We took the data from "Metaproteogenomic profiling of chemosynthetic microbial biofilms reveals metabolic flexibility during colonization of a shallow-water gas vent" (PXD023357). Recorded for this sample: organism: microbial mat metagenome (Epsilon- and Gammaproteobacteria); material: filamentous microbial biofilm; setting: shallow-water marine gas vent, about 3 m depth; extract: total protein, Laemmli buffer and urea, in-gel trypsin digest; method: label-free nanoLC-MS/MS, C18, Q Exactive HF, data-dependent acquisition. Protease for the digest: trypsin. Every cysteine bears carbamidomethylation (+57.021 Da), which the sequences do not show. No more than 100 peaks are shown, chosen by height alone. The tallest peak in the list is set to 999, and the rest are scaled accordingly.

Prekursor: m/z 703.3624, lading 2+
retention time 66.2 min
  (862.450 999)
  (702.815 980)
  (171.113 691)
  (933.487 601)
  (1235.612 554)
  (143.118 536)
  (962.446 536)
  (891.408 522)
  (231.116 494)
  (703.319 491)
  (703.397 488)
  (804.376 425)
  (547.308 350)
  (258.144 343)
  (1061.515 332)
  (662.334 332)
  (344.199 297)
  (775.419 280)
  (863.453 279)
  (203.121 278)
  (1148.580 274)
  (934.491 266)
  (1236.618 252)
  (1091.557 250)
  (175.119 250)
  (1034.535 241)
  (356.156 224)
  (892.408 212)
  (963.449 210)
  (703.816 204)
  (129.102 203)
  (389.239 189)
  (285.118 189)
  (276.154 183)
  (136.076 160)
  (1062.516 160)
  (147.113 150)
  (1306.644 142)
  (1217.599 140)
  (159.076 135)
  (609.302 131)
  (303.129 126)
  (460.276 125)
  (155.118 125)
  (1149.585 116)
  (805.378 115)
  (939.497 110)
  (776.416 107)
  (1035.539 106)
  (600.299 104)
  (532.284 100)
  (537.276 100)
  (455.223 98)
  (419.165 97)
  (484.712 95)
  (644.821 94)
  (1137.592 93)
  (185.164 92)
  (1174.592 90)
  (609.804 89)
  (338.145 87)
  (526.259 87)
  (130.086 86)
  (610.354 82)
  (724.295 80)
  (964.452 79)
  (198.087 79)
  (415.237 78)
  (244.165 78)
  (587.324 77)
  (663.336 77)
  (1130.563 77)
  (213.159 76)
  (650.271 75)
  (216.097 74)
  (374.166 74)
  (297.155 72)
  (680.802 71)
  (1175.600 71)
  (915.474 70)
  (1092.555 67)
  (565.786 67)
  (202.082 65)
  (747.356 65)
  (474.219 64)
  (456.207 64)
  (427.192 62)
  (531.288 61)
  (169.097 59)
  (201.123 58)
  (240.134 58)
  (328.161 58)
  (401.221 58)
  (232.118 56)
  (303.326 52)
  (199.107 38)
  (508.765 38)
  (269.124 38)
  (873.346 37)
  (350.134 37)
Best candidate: VASGGTASLDSAIEK
Estimated confidence: 0.99
Next best: -
Mods: none | Molecular formula: C58H100N16O24 | Monoisotopic mass: 1404.7096 Da | Intensity explained: 51% | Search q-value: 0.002
Fragment annotation: 129.102: y(1)-H2O+, 130.086: y(1)-NH3+, 143.118: a(2)+, 147.113: y(1)+, 159.076: internal AS, 171.113: b(2)+, 198.087: internal ASG-H2O, 201.123: internal SL, 202.082: internal SGG, 216.097: internal ASG, 240.134: b(3)-H2O+, 258.144: b(3)+, 276.154: y(2)+, 297.155: b(4)-H2O+, 303.129: internal SGGT, 389.239: y(3)+, 455.223: b(6)-H2O+, 460.276: y(4)+, 508.765: y(10)-H2O++, 526.259: b(7)-H2O+, 537.276: y(11)-H2O++, 547.308: y(5)+, 565.786: y(12)-H2O++, 609.302: y(13)-H2O++, 609.804: y(13)-H2O++ isotope, 644.821: y(14)-H2O++, 662.334: y(6)+, 663.336: y(6)+ isotope, 775.419: y(7)+, 776.416: y(7)+ isotope, 862.450: y(8)+, 863.453: y(8)+ isotope, 915.474: y(9)-H2O+, 933.487: y(9)+, 934.491: y(9)+ isotope, 1034.535: y(10)+, 1035.539: y(10)+ isotope, 1091.557: y(11)+, 1092.555: y(11)+ isotope, 1130.563: b(13)+, 1148.580: y(12)+, 1149.585: y(12)+ isotope, 1217.599: y(13)-H2O+, 1235.612: y(13)+, 1236.618: y(13)+ isotope, 1306.644: y(14)+